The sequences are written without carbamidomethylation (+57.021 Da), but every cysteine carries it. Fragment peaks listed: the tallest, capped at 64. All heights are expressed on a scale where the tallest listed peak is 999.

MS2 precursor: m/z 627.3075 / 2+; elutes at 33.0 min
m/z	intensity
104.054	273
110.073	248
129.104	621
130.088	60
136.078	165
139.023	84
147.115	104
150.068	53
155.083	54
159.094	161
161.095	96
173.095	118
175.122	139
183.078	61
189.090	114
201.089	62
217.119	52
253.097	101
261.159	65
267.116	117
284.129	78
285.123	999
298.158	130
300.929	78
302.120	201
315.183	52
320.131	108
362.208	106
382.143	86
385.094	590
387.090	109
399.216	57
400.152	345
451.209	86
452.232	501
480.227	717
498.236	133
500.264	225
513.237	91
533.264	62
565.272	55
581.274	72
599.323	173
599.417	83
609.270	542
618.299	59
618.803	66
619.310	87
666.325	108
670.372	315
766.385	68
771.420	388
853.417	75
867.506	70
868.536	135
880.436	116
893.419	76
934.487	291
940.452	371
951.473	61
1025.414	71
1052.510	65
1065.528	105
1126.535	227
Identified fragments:
104.054	immonium M
110.073	immonium H
136.078	immonium Y
161.095	a2
175.122	y1
189.090	b2
302.120	b3-H2O
320.131	b3
399.216	y3
500.264	y4
533.264	y9²⁺
618.299	p-H2O²⁺
618.803	p-H2O²⁺ 13C
619.310	p-H2O²⁺ 13C2
670.372	y6
771.420	y7
934.487	y8
1065.528	y9
Peptide matches:
1. TSMYTAVTSHR [99%]
Mods: none
Calculated mass: 1252.5870 Da
Error: +10.7 ppm
Intensity explained: 27%
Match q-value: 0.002
Order taken from the database: T1-S2, A6-V7, S9-H10

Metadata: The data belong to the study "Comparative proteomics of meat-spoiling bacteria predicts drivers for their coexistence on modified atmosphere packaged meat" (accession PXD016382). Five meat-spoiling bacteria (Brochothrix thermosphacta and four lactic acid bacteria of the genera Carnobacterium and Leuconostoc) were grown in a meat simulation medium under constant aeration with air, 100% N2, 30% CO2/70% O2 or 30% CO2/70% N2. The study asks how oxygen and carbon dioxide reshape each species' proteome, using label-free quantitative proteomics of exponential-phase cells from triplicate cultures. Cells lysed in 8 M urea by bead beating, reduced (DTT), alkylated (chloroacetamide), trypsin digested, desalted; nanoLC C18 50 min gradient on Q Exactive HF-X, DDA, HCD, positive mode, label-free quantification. Sample conditions: material: bacterial cells; medium: meat simulation medium; time: exponential growth phase. Digestion of the proteins employed trypsin. Spectra were recorded on Q Exactive HF-X using HCD fragmentation.